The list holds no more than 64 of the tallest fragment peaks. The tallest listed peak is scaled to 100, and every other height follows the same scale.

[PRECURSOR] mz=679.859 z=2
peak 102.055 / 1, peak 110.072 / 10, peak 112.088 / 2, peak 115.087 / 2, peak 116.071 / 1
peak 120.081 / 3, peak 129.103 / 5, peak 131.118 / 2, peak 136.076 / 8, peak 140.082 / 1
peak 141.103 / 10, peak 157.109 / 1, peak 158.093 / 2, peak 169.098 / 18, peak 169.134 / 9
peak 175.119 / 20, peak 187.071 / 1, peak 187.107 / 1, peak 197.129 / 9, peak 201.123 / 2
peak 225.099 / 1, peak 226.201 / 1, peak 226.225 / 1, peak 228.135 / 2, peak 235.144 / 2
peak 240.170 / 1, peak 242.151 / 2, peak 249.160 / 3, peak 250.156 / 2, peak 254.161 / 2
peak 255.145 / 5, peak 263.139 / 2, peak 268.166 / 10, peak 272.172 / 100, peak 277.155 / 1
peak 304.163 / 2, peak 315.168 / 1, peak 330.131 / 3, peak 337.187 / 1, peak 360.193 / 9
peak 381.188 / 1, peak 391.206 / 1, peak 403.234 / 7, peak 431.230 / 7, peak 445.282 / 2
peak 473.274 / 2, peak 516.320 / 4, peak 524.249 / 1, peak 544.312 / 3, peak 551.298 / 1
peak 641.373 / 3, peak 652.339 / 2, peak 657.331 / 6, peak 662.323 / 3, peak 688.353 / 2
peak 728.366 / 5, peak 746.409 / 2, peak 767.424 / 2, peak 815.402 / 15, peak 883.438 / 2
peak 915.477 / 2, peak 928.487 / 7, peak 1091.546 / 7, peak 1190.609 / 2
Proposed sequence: APVYISAGVNDPR
Probability: 99%
Chemical formula: C60H95N17O19
Calculated monoisotopic mass: 1357.6990 Da
Matched intensity: 81%
Backbone bonds with an ion: 8 of 12
From protein: Prolyl oligopeptidase family serine peptidase (OGH68_19880, A0ABY6I915)
Position in protein: 536-548
Species: Streptomyces peucetius
Annotated peaks: 112.088: R-17 immonium; 136.076: Y immonium; 141.103: a(2); 157.109: y(1)-18; 158.093: y(1)-17; 169.098: b(2); 169.134: int PV-28; 175.119: y(1); 197.129: int PV; 201.123: int IS; 228.135: int AGV; 235.144: int VY-28; 240.170: a(3); 249.160: int YI-28; 250.156: b(3)-18; 254.161: y(2)-18; 255.145: y(2)-17; 263.139: int VY; 268.166: b(3); 272.172: y(2); 277.155: int YI; 315.168: int SAGV; 360.193: int PVY; 403.234: a(4); 431.230: b(4); 473.274: int PVYI; 516.320: a(5); 544.312: b(5); 657.331: y(6); 728.366: y(7); 815.402: y(8); 928.487: y(9); 1091.546: y(10); 1190.609: y(11)

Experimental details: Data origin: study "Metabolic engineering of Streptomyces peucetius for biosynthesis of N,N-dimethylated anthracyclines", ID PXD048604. Source organism: Streptomyces peucetius subsp. caesius. Biomass lysed in SDS buffer, chloroform-methanol precipitation, RapiGest, DTT/iodoacetamide, trypsin digestion, StageTip C18 desalting; nanoLC (HSS T3 C18) on Q Exactive HF, positive DDA, MaxQuant LFQ. The protein sample was treated with trypsin for digestion. Acquisition: HCD on Q Exactive HF.